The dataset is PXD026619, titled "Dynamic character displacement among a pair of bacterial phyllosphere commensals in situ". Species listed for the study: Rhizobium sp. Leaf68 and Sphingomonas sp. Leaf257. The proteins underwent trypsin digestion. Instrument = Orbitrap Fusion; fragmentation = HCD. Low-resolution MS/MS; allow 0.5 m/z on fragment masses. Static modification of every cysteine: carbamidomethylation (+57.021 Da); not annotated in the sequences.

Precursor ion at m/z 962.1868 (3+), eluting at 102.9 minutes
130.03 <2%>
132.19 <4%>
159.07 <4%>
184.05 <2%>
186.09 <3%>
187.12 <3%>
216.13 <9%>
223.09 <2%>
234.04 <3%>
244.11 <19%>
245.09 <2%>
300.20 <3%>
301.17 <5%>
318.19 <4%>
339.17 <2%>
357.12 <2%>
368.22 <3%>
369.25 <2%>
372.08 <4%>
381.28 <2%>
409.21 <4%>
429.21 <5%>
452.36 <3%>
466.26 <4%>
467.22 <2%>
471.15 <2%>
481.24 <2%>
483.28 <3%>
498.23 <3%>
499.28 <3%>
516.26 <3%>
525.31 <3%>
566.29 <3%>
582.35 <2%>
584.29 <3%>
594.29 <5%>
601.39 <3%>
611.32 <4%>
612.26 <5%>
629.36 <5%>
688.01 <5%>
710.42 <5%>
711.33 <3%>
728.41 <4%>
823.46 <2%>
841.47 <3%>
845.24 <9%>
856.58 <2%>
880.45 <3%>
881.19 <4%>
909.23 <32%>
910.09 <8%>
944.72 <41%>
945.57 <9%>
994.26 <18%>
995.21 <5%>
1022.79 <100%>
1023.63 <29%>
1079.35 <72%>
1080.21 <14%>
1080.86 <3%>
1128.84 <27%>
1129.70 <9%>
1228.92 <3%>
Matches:
* GWGQSIVIGVAGAGQEISTRPFQLVTGR: 99%
Modified residues: none
Share of listed intensity explained: 67%
Source protein: S-(hydroxymethyl)glutathione dehydrogenase (HKX05_05170, A0A7Y7UTL0)
Residues: 280-307
Precursor neutral mass: 2883.539 Da
Order not fixed by the main ion series: G1-W2, G12-A13, G14-R28
Annotated peaks: 159.07 (imm(W)), 216.13 (a2), 244.11 (b2), 301.17 (b3), 429.21 (b4), 498.23 (b5-H2O), 516.26 (b5), 611.32 (b6-H2O), 612.26 (b6-NH3), 629.36 (b6), 710.42 (b7-H2O), 728.41 (b7), 823.46 (b8-H2O), 841.47 (b8), 845.24 (y15++), 909.23 (y17++), 944.72 (y18++), 994.26 (y19++), 1022.79 (y20++), 1079.35 (y21++), 1128.84 (y22++), 1228.92 (y24++)